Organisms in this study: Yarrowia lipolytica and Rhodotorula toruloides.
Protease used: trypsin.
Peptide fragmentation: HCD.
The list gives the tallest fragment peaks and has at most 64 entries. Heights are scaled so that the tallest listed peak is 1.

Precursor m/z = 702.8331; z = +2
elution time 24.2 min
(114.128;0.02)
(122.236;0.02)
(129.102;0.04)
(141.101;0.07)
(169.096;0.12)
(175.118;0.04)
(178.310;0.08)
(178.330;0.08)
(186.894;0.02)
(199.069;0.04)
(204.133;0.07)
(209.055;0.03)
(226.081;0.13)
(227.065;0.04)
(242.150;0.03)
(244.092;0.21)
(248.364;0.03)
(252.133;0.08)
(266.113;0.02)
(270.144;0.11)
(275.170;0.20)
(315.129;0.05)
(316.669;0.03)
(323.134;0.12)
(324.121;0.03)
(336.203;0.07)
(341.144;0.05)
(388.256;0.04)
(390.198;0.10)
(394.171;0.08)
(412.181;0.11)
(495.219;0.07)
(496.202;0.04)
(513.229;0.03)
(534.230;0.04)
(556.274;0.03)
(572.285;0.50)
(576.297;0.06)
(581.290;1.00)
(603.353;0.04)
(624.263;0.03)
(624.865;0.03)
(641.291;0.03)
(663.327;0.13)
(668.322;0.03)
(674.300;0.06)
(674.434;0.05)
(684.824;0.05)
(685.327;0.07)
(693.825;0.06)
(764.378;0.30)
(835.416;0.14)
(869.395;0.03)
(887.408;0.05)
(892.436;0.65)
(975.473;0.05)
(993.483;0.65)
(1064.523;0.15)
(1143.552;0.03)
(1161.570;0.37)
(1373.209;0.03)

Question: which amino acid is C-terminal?
Lysine, K.

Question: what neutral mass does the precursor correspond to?
From (m/z − 1.00728) × 2 we get 1403.652 Da.

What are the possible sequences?
ENPATGATSSVDAGK, confident

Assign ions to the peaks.
y1-18 129.10
int. PA-28 141.10
int. PA 169.10
y2 204.13
b2-18 226.08
b2-17 227.07
b2 244.09
int. PAT-18 252.13
int. PAT 270.14
y3 275.17
b3-18 323.13
b3-17 324.12
b3 341.14
y4 390.20
b4-18 394.17
b4 412.18
b5-18 495.22
b5-17 496.20
b5 513.23
y13-18(2+) 572.29
y6 576.30
y13(2+) 581.29
b7-17 624.26
b7 641.29
y7 663.33
precursor-18(2+) 693.83
y8 764.38
y9 835.42
y10 892.44
y11-18 975.47
y11 993.48
y12 1064.52
y13-18 1143.55
y13 1161.57

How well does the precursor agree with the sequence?
The m/z should be 702.8337 in theory, so the error is -0.9 ppm.

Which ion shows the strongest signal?
m/z 581.290 is assigned as y13(2+), that is, the last 13 residues (PATGATSSVDAGK), charge 2+.

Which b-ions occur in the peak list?
b2, b3, b4, b5 and b7.